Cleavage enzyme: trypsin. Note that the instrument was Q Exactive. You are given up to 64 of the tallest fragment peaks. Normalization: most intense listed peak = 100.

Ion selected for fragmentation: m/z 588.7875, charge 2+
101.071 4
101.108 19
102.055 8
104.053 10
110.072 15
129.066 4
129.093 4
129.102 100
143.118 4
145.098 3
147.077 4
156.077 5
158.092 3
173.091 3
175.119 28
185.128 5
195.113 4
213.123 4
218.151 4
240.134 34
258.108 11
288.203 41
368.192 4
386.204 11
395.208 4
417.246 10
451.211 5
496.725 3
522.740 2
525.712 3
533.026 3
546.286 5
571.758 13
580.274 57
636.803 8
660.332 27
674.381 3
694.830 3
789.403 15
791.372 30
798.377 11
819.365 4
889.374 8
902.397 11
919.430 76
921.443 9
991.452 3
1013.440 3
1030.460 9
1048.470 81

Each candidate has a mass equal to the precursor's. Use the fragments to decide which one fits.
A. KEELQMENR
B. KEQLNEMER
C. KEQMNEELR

C, KEQMNEELR. Matched b and y ion counts: 3 for A, 5 for B and 10 for C.

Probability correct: 0.99
Matched peaks: 175.119 = y1, 288.203 = y2, 417.246 = y3, 546.286 = y4, 660.332 = y5, 791.372 = y6, 919.430 = y7, 1048.470 = y8, 386.204 = b3, 889.374 = b7, 158.092 = y1-17, 902.397 = y7-17, 451.211 = y7-18(2+), 1030.460 = y8-18, 240.134 = b2-18, 368.192 = b3-18, 101.108 = a1, 580.274 = p-17(2+), 258.108 = internal EQ, 101.071 = immonium Q, 102.055 = immonium E, 104.053 = immonium M